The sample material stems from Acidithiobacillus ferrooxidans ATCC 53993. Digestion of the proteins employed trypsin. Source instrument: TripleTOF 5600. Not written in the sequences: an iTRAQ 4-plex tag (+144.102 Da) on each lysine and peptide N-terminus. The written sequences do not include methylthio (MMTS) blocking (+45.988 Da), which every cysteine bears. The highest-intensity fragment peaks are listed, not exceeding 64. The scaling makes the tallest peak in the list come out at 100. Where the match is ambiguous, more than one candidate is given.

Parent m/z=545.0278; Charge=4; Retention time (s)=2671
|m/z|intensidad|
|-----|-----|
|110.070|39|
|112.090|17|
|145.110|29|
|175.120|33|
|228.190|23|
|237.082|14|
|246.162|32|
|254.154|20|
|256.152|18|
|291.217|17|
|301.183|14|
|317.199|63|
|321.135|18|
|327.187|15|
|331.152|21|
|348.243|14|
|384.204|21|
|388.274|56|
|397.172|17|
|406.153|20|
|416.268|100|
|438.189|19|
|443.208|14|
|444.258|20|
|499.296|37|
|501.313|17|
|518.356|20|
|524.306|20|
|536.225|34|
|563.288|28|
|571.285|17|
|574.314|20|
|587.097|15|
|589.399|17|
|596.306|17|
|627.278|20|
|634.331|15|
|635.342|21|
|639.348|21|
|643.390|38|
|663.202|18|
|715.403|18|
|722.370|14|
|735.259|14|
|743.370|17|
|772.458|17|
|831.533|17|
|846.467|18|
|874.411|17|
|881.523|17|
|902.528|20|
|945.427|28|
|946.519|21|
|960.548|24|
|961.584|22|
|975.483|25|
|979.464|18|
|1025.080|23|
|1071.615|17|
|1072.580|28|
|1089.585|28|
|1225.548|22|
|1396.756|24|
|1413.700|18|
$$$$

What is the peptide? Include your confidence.
TAVM(+15.99)AETSHEEELAKAR (almost certain)

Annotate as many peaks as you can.
b3 = 416.27, b2 = 317.20, a3 = 388.27, Imm-H = 110.07, y1 = 175.12, b1 = 246.16, cleaved tag = 145.11, b4 = 563.29, y8-NH3 = 1072.58, y8 = 1089.59, y7 = 960.55, y11-H2O = 1396.76, y3 = 518.36, y4 = 589.40, y6 = 831.53, y8-H2O = 1071.62, b5 = 634.33

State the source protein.
DUF1641 domain-containing protein (DN052_09355, A0A2W1K283), residues 2 to 18.

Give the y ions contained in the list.
y1, y3, y4, y6, y7 and y8.

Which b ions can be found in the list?
b1, b2, b3, b4 and b5.